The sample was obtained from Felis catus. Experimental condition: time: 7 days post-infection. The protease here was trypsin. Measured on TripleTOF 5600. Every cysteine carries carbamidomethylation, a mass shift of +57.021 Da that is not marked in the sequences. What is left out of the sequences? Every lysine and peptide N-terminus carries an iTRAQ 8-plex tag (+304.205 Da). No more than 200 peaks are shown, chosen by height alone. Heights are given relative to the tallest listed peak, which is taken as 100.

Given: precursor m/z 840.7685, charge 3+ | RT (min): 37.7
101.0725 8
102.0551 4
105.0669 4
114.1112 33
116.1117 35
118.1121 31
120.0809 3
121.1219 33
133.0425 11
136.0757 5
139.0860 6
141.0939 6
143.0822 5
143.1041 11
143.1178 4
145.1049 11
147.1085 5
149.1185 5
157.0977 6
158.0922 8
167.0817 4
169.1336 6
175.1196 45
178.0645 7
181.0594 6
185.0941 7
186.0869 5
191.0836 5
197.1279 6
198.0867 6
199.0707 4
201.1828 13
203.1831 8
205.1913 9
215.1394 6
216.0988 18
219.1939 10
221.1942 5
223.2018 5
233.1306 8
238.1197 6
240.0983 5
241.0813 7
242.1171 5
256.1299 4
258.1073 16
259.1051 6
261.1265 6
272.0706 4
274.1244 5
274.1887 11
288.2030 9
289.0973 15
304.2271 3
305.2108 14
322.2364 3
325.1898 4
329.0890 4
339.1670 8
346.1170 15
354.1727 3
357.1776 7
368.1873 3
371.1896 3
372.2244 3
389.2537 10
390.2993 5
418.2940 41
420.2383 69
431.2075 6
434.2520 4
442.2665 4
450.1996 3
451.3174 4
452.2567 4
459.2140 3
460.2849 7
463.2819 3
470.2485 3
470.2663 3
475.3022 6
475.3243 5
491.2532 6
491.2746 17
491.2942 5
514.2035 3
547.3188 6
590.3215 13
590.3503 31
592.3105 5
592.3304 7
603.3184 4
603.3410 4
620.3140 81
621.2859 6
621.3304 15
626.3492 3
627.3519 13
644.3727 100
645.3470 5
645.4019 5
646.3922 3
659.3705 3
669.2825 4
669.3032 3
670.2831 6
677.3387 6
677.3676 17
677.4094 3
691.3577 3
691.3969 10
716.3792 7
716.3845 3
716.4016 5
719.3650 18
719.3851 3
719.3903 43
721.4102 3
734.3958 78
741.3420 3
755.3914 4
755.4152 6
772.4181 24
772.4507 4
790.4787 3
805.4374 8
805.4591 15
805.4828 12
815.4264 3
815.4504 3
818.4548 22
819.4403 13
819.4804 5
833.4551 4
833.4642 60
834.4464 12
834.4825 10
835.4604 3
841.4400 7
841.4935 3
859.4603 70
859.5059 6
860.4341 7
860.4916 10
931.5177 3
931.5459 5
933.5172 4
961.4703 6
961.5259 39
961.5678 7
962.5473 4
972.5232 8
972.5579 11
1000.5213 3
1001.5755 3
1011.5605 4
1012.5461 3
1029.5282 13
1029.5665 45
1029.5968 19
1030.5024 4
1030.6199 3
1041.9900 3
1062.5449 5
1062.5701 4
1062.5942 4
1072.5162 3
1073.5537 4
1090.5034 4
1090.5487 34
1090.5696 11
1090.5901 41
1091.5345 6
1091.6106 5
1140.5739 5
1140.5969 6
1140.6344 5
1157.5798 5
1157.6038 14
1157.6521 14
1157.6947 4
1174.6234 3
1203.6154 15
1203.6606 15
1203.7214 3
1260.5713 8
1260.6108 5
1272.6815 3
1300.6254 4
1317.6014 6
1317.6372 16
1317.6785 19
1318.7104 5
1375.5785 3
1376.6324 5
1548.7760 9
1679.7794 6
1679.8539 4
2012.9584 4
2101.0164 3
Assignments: y1+ +R (175.1196), y2+ +L (288.2030), y3+ +T (389.2537), y4+ +A (460.2849), y5+ +S (547.3188), y6+ +P (644.3727), y7+ +Q (772.4181), y8+ +S (859.4603), y9+ +L (972.5579), y10+ +G (1029.5665), y12+ +CQ (1317.6785), b1+ +L (418.2940), b2+ +G (475.3243), b3+ +D (590.3503), b4+ +S (677.3676), b5+ +G (734.3958), b6+ +V (833.4642), b7+ +Q (961.5259), b8+ +E (1090.5696), b9+ +L (1203.6606), b12+ +CQG (1548.7760), y1-NH3+ (158.0922), y3-NH3+ (372.2244), y6-NH3+ (627.3519), y7-NH3+ (755.4152), y10-H2O+ (1011.5605), y10-NH3+ (1012.5461), y11-NH3+ (1140.5969), y12-NH3+ (1300.6254), b4-H2O+ (659.3705), b5-H2O+ (716.3792), b6-H2O+ (815.4504), b8-NH3+ (1073.5537), a1+ (390.2993), a8+ (1062.5701), GV internal (157.0977), PS-H2O internal (167.0817), PS internal (185.0941), QG internal (186.0869), TL-H2O internal (197.1279), SQ-H2O internal (198.0867), TL internal (215.1394), SQ internal (216.0988), PSA-H2O internal (238.1197), QE-H2O internal (240.0983), PSA internal (256.1299), QE internal (258.1073), LC internal (274.1244), CQ internal (289.0973), VQE-H2O internal (339.1670), CQG internal (346.1170), VQE internal (357.1776), QEL internal (371.1896), imm(Q) (101.0725), imm(E) (102.0551), imm(C(cam)) (133.0425), whole tag (305.2108), tag reporter (114.1112), tag reporter (116.1117), tag reporter (118.1121), tag reporter (121.1219)
Suggested sequence: LGDSGVQELCQGLSQPSATLR [99%]
Chemical formula: C98[13C]7H178N31[15N]O37S
Precursor error: -4.8 ppm
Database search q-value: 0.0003
Taxon: Felis catus
Precursor neutral mass: 2519.284 Da
Order not shown by the fragments: C10-Q11